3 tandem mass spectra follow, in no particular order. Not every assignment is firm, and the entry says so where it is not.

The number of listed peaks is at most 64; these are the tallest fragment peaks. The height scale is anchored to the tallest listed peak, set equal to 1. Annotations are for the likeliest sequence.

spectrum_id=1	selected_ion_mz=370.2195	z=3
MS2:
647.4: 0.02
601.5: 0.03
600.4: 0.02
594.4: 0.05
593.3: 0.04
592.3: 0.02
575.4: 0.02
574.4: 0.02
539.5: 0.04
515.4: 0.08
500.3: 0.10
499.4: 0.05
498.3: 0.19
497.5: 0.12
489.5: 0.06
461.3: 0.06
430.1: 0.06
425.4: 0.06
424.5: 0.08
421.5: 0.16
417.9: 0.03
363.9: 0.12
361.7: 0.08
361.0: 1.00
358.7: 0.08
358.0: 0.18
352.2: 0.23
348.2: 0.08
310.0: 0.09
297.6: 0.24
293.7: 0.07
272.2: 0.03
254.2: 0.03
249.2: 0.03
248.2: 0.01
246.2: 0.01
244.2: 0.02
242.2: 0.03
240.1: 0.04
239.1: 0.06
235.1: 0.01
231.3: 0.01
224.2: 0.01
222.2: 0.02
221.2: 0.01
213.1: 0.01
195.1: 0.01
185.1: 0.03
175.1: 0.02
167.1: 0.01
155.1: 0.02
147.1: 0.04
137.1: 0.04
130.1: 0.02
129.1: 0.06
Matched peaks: 297.6 (y(5)++ or b(5)-H2O++), 421.5 (y(7)-H2O++), 497.5 (y(4)), 498.3 (y(8)++), 515.4 (b(4))
Candidate sequences:
1. IK(+8.01)QHPDVQK(+8.01) (95%)
Source protein: Uncharacterized protein (NWMN_0651, A0A0H3K7G8)
Observed mass: 1107.637 Da

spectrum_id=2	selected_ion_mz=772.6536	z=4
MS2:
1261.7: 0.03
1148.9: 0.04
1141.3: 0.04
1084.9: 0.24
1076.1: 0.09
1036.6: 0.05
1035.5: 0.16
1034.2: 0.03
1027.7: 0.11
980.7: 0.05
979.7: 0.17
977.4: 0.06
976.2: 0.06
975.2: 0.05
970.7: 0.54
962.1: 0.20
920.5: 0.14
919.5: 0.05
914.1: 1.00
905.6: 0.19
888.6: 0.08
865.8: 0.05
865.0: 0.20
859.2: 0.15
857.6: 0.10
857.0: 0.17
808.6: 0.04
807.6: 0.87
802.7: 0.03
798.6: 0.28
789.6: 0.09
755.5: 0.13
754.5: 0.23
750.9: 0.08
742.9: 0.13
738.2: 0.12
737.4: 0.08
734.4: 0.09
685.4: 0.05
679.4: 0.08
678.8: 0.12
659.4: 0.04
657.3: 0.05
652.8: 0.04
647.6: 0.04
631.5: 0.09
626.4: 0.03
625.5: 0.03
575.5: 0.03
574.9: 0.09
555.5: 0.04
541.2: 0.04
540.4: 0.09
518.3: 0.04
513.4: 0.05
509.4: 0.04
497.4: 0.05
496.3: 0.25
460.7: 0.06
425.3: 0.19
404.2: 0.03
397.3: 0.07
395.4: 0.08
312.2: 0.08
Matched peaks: 312.2 (b(3)), 397.3 (y(3)), 425.3 (b(4)), 496.3 (b(5)), 497.4 (b(5) M+1), 574.9 (b(11)++), 631.5 (b(12)++), 678.8 (y(12)++), 738.2 (b(14)++), 742.9 (y(13)++), 802.7 (b(15)++), 807.6 (y(14)++ or b(8)), 857.0 (y(15)++), 865.0 (y(23)+++), 914.1 (y(16)++), 920.5 (b(9)), 970.7 (y(17)++), 979.7 (b(18)++), 1035.5 (b(10)), 1036.6 (b(10) M+1), 1084.9 (y(19)++), 1141.3 (y(20)++), 1261.7 (b(12))
Candidate sequences:
1. (+26.02)-LGDLAPTLLDLLNVEQPEDMTGESLIKH (40%)
2. anything else (60%)
Observed mass: 3086.585 Da

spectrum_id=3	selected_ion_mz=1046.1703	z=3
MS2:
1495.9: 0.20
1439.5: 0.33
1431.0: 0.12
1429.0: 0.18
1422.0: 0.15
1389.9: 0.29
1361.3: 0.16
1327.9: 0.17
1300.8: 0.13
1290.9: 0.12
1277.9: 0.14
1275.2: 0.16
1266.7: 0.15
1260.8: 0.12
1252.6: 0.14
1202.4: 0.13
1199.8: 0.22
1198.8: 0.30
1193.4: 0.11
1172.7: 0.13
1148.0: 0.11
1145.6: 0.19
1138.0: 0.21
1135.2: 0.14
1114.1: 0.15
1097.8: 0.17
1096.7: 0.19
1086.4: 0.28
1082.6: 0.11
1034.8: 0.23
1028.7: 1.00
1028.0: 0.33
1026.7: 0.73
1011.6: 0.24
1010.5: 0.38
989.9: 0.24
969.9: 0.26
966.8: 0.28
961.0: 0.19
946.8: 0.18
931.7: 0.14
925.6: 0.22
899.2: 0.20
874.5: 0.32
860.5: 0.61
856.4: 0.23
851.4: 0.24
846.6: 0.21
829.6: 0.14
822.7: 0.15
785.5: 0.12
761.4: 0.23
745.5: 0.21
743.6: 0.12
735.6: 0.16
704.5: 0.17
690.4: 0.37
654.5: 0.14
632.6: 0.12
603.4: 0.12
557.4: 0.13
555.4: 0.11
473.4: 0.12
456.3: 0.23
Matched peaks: 557.4 (b(5)), 704.5 (b(6) or b(12)++), 735.6 (y(7)), 851.4 (b(7)), 961.0 (b(17)-H2O++), 969.9 (b(17)++), 1026.7 (y(9)), 1028.7 (y(19)-H2O++), 1086.4 (y(20)++), 1198.8 (y(11)), 1199.8 (y(11) M+1), 1275.2 (b(22)++), 1290.9 (y(23)++), 1327.9 (y(12)), 1361.3 (b(24)++), 1389.9 (b(25)++), 1429.0 (y(13)), 1439.5 (b(26)++), 1495.9 (b(27)++)
Candidate sequences:
1. (+57.02)-GKENAFFDPNTEMGLTETAYQFTAGVLK (70%)
2. anything else (30%)
Observed mass: 3135.489 Da

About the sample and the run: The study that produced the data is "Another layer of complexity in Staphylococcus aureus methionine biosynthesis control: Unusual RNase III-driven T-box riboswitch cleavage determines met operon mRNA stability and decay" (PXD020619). The sample under study is from Staphylococcus aureus subsp. aureus str. Newman. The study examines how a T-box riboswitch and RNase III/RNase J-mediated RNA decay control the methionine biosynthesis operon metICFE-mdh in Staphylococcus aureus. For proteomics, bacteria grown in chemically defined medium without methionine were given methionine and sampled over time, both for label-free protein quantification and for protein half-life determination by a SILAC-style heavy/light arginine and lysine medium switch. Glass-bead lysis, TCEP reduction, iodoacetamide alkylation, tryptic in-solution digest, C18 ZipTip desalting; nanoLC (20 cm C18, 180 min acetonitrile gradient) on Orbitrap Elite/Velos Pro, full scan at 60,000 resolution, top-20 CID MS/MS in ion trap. Cleaved with trypsin. Fragments were measured at unit resolution, so match them within 0.5 m/z.